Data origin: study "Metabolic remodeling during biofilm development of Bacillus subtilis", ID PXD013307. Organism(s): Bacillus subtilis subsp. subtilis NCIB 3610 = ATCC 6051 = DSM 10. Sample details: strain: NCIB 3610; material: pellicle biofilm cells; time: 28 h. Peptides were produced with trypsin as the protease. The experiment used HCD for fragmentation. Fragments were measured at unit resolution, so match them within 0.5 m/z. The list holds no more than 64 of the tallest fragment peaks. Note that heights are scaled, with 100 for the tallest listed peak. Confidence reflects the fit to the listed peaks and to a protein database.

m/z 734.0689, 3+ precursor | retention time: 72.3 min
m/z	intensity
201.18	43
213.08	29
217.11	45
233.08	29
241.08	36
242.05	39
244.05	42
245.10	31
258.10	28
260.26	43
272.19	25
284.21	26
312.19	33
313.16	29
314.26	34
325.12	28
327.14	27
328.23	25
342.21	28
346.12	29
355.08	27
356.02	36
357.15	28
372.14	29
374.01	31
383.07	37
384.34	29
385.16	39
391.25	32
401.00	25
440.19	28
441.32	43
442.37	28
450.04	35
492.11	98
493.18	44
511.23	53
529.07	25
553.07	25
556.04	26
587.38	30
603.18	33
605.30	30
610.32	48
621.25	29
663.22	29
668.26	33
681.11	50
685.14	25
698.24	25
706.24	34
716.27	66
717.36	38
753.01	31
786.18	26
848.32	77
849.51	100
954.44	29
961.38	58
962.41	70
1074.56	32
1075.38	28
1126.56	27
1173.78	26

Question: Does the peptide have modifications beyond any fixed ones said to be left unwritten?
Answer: No.

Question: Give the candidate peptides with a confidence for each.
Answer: AIEQNETLQVLLDQLTMLK - 0.99

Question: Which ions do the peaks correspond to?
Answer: 260.26 (y2), 391.25 (y3), 492.11 (y4), 605.30 (y5), 848.32 (y7), 961.38 (y8), 1074.56 (y9), 1173.78 (y10), 587.38 (y10(2+)), 556.04 (b5), 685.14 (b6), 786.18 (b7), 1126.56 (b10), 242.05 (y2-H2O)

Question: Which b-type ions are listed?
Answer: b5, b6, b7 and b10.

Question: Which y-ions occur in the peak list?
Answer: y2, y3, y4, y5, y7, y8, y9 and y10.